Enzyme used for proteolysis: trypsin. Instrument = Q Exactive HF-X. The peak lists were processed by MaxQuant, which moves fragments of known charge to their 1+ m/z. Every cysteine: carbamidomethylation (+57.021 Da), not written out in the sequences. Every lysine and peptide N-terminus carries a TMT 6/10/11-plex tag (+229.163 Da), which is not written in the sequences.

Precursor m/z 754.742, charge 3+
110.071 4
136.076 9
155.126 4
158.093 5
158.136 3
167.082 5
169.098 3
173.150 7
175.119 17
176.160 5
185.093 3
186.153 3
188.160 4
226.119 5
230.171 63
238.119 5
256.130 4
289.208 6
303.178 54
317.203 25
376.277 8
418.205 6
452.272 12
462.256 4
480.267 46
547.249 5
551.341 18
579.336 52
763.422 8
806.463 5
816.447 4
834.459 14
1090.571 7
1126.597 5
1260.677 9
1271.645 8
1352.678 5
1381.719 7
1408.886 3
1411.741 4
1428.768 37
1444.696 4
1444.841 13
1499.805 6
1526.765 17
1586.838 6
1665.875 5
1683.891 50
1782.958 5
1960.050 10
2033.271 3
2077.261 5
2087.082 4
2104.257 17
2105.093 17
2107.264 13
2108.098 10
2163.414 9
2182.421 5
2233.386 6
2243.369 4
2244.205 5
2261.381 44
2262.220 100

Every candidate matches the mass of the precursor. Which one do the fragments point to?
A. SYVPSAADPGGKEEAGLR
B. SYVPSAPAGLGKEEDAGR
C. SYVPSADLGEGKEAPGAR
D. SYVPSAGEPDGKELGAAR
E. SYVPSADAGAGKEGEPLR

Option B. b and y ions matched: 11 for A, 17 for B, 13 for C, 11 for D and 11 for E.

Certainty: very high
Marked peaks:
175.12	y1
303.18	y3
418.21	y4
547.25	y5
1090.57	y8
1260.68	y10
1428.77	y12
1499.81	y13
1586.84	y14
1683.89	y15
1782.96	y16
317.20	b1
480.27	b2
579.34	b3
763.42	b5
834.46	b6
1960.05	b15
158.09	y1-NH3
1411.74	y12-NH3
1665.88	y15-H2O
462.26	b2-H2O
816.45	b6-H2O
289.21	a1
452.27	a2
551.34	a3
806.46	a6
2262.22	prec
167.08	internal-PS-H2O
169.10	internal-AP
185.09	internal-PS
226.12	internal-PAG
238.12	internal-PSA-H2O
256.13	internal-PSA
136.08	Y immonium
230.17	intact tag